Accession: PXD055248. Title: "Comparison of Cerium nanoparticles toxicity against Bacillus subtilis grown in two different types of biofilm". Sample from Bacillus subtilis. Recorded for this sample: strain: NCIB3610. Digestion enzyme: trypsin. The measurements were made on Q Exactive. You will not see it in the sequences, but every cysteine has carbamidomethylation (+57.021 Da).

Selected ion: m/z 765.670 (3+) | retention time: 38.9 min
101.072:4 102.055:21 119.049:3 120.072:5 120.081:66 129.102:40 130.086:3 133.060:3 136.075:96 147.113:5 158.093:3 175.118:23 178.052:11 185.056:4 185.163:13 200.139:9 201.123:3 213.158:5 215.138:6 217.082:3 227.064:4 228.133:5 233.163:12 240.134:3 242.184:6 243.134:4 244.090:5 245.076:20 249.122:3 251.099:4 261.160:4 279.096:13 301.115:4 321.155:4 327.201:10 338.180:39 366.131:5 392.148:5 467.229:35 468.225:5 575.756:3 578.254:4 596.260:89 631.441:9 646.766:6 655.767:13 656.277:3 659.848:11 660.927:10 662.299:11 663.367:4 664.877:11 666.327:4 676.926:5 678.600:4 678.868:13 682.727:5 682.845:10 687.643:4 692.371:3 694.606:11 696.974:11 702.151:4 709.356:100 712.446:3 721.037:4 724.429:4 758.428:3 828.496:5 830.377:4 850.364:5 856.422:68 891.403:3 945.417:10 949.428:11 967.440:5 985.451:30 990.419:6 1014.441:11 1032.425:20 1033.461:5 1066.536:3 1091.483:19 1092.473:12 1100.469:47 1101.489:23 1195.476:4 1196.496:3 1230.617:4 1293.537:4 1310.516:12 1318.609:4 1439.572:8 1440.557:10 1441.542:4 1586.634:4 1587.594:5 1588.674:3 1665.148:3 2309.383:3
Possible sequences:
#1 IKENTEDDSYDEFLEEYR, probability 0.98
Molecular formula: C99H143N23O40
Theoretical neutral mass: 2293.9863 Da
Backbone bonds with an ion: 13 of 17
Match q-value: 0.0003
Protein: Chaperone protein HtpG (htpG, P46208)
Measured neutral mass: 2293.988 Da
Order not fixed by the main ion series: I1-K2, E3-N4, T5-D7
Explained peaks:
| m/z | ion |
|---|---|
| 175.12 | y1 |
| 338.18 | y2 |
| 467.23 | y3 |
| 596.26 | y4 |
| 709.36 | y5 |
| 856.42 | y6 |
| 985.45 | y7 |
| 1100.47 | y8 |
| 242.18 | b2 |
| 243.13 | b4^2 |
| 830.38 | b7 |
| 945.42 | b8 |
| 1032.43 | b9 |
| 1310.52 | b11 |
| 655.77 | b11^2 |
| 1439.57 | b12 |
| 1586.63 | b13 |
| 850.36 | b14^2 |
| 158.09 | y1-NH3 |
| 321.16 | y2-NH3 |
| 578.25 | y4-H2O |
| 967.44 | y7-H2O |
| 1014.44 | b9-H2O |
| 646.77 | b11-H2O^2 |
| 217.08 | internal ED-CO |
| 227.06 | internal ED-H2O |
| 233.16 | internal FL-CO |
| 244.09 | internal EN |
| 245.08 | internal ED |
| 251.10 | internal SY |
| 261.16 | internal FL |
| 279.10 | internal YD |
| 102.06 | immonium E |
| 120.08 | immonium F |
| 136.08 | immonium Y |